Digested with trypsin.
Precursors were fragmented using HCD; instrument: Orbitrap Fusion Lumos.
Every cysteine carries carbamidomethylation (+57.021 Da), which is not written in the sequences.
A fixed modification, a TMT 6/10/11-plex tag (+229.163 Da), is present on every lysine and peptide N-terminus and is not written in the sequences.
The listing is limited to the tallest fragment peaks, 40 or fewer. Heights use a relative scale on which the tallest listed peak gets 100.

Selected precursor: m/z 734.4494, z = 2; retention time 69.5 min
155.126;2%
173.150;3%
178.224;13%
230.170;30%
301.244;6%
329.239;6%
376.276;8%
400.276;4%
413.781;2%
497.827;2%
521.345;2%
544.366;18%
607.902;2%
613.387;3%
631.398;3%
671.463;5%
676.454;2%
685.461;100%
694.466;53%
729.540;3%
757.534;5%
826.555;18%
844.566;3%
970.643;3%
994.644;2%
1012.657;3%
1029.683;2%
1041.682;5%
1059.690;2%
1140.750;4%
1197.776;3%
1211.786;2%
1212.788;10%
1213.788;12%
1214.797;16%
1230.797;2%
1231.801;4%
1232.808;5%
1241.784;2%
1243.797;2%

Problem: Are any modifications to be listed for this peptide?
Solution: Reportable modification: yes; phosphorylation on S4.

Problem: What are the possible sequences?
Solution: VAKS(ph)PAK - 0.99

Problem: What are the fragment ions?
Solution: 376.276 (y(1)), 544.366 (y(3)), 329.239 (b(1)), 400.276 (b(2)), 757.534 (b(3)), 613.387 (y(4)-H3PO4), 970.643 (y(5)-H3PO4), 1041.682 (y(6)-H3PO4), 521.345 (y(6)-H3PO4^2), 826.555 (b(4)-H3PO4), 413.781 (b(4)-H3PO4^2), 994.644 (b(6)-H3PO4), 497.827 (b(6)-H3PO4^2), 301.244 (a(1)), 729.540 (a(3)), 685.461 (p-H3PO4^2), 230.170 (whole tag)